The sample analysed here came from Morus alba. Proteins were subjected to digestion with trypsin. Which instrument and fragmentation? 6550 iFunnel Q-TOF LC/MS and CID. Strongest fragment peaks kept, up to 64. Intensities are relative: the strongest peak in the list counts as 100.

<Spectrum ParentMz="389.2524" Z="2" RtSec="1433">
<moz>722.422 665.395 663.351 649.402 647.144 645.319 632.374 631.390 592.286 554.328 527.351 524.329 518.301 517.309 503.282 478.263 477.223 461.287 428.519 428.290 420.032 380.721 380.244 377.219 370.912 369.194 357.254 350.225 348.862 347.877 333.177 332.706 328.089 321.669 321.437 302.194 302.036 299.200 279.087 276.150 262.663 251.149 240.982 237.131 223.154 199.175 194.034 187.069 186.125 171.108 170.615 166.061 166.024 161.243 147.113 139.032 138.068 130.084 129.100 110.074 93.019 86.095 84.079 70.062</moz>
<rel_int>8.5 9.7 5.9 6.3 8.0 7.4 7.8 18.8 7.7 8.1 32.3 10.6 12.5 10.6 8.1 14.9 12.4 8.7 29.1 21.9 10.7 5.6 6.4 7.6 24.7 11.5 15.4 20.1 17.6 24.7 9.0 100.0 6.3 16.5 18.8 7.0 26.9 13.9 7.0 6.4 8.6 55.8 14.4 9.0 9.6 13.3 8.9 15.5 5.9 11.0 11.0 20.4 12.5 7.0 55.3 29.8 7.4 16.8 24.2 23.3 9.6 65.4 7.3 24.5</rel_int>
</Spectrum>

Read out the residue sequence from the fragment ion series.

The precursor, m/z 389.2524 with charge state 2+, has neutral mass 776.490 Da.

y series, C-terminal end first, starting from the mass of water plus a proton (19.018):
y1 147.113: +128.095 = K
y3 357.254: +210.141 = possibly L/I + P
y4 428.290: +71.036 = A
y5 527.351: +99.061 = V
Remainder from the last y ion to MH+: 250.15 = possibly H + L/I

Beginning at a proton (1.007), read the b ions from the N-terminus:
b2 251.149: +250.142 = possibly H + L/I
b3 350.225: +99.076 = V
b5 518.301: +168.076 = possibly A + P
b6 631.390: +113.089 = L/I
How far from the last b ion to MH+ minus water? 128.10 = K

Joining the ladders at b 518.301 and y 357.254: 97.05 = P

Combined: {250.142}VAPLK. These steps give only the mass of each gap. Each L may be isoleucine.

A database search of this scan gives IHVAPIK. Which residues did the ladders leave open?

IH accounts for the 250.142 gap (calc. 250.143).
Its calculated mass is 776.491 Da, and the precursor gives 776.490.

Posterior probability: 98%
Labelled peaks: 86.095 imm. L/I, 110.074 imm. H, 129.100 y1-H2O, 130.084 y1-NH3, 147.113 y1, 223.154 a2, 237.131 internal HV, 251.149 b2, 332.706 y6(2+), 350.225 b3, 357.254 y3, 380.244 precursor-H2O(2+), 428.290 y4, 518.301 b5, 527.351 y5, 631.390 b6